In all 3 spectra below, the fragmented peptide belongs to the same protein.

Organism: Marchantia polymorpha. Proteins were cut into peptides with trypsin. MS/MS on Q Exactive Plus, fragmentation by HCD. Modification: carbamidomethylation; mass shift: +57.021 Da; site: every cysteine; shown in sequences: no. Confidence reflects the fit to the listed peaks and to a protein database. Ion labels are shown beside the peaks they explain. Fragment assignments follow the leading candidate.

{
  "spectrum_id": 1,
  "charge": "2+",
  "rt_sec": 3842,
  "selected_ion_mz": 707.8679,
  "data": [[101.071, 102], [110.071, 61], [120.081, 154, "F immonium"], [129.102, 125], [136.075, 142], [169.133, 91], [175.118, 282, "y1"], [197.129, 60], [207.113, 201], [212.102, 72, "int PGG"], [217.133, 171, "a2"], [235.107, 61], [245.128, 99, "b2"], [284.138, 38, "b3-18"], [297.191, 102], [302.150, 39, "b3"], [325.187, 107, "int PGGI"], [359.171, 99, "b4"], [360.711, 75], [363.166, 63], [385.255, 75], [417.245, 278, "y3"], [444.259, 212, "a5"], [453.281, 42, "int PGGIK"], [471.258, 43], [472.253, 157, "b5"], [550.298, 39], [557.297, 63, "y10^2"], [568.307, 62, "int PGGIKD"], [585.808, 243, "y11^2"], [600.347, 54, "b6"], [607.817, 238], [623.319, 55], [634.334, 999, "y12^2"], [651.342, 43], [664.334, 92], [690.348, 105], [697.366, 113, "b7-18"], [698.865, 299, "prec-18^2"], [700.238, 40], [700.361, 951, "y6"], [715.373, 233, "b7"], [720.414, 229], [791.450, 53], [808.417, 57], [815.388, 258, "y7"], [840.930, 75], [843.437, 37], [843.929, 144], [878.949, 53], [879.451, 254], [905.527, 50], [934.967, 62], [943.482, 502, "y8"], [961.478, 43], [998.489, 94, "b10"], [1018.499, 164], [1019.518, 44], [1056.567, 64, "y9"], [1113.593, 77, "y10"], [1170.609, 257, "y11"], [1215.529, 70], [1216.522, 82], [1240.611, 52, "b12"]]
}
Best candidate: FPGGIKDPADLER, 0.99

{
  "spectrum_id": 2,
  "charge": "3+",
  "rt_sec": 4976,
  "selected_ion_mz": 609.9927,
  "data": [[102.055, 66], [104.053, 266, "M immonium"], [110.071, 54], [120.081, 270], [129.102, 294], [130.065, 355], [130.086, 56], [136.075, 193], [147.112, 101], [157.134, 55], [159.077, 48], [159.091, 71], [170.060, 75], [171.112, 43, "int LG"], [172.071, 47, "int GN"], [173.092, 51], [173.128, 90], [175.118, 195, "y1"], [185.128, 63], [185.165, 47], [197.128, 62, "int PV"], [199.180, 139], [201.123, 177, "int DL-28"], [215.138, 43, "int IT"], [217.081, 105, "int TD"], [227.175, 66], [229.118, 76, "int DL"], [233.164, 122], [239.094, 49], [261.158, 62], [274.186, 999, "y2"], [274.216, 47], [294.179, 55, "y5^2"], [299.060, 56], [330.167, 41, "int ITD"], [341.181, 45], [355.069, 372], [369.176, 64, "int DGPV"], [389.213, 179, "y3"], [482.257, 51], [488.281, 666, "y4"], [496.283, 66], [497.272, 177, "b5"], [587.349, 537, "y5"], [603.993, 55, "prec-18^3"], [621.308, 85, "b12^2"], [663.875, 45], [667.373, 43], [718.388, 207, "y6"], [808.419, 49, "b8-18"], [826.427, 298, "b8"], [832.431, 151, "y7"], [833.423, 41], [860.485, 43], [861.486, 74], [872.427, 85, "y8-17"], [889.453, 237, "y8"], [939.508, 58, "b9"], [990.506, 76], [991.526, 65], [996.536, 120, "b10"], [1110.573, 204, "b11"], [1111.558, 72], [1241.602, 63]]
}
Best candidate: KDGPVITDLGNMVVDVR, 0.99

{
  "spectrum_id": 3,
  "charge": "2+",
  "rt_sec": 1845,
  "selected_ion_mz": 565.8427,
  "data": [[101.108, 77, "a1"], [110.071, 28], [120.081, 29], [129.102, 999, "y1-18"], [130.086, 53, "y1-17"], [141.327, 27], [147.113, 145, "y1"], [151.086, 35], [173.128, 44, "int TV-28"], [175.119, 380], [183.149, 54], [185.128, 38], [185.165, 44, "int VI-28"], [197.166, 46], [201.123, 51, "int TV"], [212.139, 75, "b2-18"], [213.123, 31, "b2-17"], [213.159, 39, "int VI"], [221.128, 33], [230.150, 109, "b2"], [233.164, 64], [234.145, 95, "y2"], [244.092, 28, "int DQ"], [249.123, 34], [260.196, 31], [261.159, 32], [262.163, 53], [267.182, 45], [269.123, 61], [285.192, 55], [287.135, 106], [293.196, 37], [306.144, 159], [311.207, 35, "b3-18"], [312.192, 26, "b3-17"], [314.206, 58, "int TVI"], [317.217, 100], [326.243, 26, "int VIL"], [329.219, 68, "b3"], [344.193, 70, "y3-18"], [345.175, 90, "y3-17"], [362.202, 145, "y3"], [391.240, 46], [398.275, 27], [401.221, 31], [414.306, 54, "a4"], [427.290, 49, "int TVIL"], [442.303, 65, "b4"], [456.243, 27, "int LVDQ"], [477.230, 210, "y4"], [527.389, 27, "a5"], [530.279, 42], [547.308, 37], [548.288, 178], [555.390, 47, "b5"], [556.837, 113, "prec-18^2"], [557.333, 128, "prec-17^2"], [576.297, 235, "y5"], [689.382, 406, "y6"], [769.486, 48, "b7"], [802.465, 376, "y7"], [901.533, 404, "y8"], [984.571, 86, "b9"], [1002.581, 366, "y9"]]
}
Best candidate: KTVILVDQSK, 0.99

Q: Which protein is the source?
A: ribose-5-phosphate isomerase (AXG93_4332s1150, A0A176W2D7).

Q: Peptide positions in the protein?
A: KTVILVDQSK (214-223), KDGPVITDLGNMVVDVR (265-281), FPGGIKDPADLER (282-294).

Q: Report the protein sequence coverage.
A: Covered: 40 of 352 residues = 11%.